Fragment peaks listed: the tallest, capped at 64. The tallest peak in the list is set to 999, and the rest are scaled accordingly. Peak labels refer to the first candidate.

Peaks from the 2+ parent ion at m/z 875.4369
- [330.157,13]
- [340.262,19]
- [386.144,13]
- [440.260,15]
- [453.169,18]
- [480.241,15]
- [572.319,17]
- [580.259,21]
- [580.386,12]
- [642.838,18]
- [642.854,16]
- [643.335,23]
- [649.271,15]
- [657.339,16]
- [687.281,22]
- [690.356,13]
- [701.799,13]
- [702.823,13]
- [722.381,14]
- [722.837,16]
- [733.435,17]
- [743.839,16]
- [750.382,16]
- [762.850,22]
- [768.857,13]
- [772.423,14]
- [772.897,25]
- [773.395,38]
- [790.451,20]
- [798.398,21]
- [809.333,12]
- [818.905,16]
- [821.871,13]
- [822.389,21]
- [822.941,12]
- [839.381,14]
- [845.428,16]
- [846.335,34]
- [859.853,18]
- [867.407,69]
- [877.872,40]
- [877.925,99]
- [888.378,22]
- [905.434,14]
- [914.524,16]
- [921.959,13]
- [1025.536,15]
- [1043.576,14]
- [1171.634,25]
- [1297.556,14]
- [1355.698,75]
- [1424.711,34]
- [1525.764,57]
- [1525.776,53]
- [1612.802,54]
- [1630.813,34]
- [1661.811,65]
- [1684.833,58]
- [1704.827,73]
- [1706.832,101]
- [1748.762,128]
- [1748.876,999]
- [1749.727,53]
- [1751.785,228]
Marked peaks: 580.259 y6; 1297.556 y12; 649.271 y12++; 818.905 y15++; 340.262 b3; 642.838 b11++; 1355.698 b12; 1630.813 b15; 1424.711 b13-H2O; 1525.776 b14-H2O; 1612.802 b15-H2O; 643.335 b11++ isotope
Ranked matches:
1. ILILHADHEQNASTST (confidence 80%)

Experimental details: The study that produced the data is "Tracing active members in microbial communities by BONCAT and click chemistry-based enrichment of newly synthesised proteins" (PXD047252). Species listed for the study: Saccharomyces cerevisiae and Escherichia coli str. K-12 substr. W3110. Sample conditions: extract: newly synthesised protein eluate (amino acid-blocked streptavidin beads). Proteolysis: trypsin. Measured on Bruker Daltonics timsTOF series.